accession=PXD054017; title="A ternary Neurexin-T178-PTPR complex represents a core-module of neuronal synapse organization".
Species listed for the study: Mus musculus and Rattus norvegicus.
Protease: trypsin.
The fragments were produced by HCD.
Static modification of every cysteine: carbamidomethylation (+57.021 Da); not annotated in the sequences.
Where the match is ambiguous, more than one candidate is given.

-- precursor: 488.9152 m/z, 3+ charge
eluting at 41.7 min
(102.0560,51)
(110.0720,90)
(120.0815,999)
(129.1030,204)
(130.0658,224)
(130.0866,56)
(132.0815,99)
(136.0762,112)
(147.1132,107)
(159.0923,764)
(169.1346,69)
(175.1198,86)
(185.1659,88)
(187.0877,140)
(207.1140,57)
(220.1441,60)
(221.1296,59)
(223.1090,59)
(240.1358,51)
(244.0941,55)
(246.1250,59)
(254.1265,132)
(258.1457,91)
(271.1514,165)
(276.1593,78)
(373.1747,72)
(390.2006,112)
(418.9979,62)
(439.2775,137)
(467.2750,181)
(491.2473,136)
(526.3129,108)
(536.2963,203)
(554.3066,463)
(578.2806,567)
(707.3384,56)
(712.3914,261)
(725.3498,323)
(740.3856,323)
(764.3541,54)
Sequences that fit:
1. NRPVSWFSTNEK: 0.99
Formula: C65H97N19O20
Theoretical neutral mass: 1463.7157 Da
Precursor mass error: +5.5 ppm
Share of listed intensity explained: 83%
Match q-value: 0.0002
Species: Rattus norvegicus
Order not shown by the fragments: N1-R2, P3-V4
Peaks accounted for:
* 102.06 = immonium E
* 120.08 = immonium F
* 129.10 = y1-H2O
* 130.09 = y1-NH3
* 147.11 = y1
* 159.09 = immonium W
* 187.09 = y3-NH3^2
* 244.09 = internal NE
* 246.13 = y4^2
* 254.13 = b2-NH3
* 258.15 = y2-H2O
* 271.15 = b2
* 276.16 = y2
* 373.17 = y3-NH3
* 390.20 = y3
* 439.28 = a4
* 467.28 = b4
* 491.25 = y4
* 526.31 = a5
* 536.30 = b5-H2O
* 554.31 = b5
* 578.28 = y5
* 707.34 = y6-H2O
* 712.39 = a6
* 725.35 = y6
* 740.39 = b6